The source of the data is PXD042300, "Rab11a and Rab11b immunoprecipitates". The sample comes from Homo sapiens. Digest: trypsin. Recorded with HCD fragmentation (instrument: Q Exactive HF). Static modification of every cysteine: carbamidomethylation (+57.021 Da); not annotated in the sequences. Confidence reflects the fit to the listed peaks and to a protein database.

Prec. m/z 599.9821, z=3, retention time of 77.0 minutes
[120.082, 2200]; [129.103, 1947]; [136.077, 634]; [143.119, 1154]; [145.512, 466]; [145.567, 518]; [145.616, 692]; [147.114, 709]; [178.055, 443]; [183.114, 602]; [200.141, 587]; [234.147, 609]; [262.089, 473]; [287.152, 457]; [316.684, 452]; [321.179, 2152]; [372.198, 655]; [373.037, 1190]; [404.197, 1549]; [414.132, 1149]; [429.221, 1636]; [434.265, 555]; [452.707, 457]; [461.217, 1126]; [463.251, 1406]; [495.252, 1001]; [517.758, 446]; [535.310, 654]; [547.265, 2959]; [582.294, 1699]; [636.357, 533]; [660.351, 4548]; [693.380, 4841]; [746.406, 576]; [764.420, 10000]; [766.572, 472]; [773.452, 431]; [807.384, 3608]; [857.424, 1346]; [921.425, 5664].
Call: FRQDLM[Oxidation]NIAGTTLSSK (99%)
Modifications: oxidation on M6
Chemical formula: C76H128N22O26S
Monoisotopic mass: 1796.9091 Da
Mass error: +8.5 ppm
Matched intensity: 74%
Backbone bonds with an ion: 12 of 15
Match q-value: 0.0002
Protein: T-complex protein 1 subunit beta (CCT2, P78371)
Position in protein: 155-170
Species: Homo sapiens
Fragment annotation:
[120.082, 2200] <imm F>; [129.103, 1947] <y1-H2O>; [136.077, 634] <?>; [143.119, 1154] <?>; [145.512, 466] <?>; [145.567, 518] <?>; [145.616, 692] <?>; [147.114, 709] <y1>; [178.055, 443] <?>; [183.114, 602] <?>; [200.141, 587] <?>; [234.147, 609] <y2>; [262.089, 473] <internal M[Oxidation]N>; [287.152, 457] <b2-NH3>; [316.684, 452] <?>; [321.179, 2152] <y3>; [372.198, 655] <?>; [373.037, 1190] <?>; [404.197, 1549] <b6 2+>; [414.132, 1149] <?>; [429.221, 1636] <?>; [434.265, 555] <y4>; [452.707, 457] <b7-NH3 2+>; [461.217, 1126] <b7 2+>; [463.251, 1406] <?>; [495.252, 1001] <?>; [517.758, 446] <b8 2+>; [535.310, 654] <y5>; [547.265, 2959] <b4>; [582.294, 1699] <?>; [636.357, 533] <y6>; [660.351, 4548] <b5>; [693.380, 4841] <y7>; [746.406, 576] <y8-H2O>; [764.420, 10000] <y8>; [766.572, 472] <?>; [773.452, 431] <?>; [807.384, 3608] <b6>; [857.424, 1346] <?>; [921.425, 5664] <b7>.